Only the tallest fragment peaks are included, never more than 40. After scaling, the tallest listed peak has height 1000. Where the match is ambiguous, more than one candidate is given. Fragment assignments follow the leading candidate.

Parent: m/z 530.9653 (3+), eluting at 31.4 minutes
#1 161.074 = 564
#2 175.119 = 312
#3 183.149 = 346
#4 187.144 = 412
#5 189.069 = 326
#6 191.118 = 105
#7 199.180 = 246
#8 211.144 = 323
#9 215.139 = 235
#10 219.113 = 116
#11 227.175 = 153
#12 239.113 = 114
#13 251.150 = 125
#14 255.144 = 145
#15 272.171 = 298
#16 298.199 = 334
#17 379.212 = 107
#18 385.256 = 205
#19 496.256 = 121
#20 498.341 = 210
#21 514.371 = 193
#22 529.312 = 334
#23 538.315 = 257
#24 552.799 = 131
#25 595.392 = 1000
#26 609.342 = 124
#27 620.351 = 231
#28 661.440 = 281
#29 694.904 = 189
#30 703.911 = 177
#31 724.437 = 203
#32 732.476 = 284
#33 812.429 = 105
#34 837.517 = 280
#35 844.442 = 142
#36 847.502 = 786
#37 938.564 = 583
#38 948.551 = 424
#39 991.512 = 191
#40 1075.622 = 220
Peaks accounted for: {"y1 +R": 175.119, "y6": 620.351, "y7++ +H": 379.212, "y8 +S": 844.442, "y9 +F": 991.512, "y9++": 496.256, "y10++ +I": 552.799, "y11++ +I": 609.342}
Candidate sequences:
- YPLIIFSHGLGAFR (highly likely)
Modified residues: none
Chemical formula: C78H115N19O17
Calculated monoisotopic mass: 1589.8718 Da
Neutral mass: 1589.874 Da

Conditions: The digestion used trypsin. Fragment spectra were generated by HCD and measured on Orbitrap Exploris 240.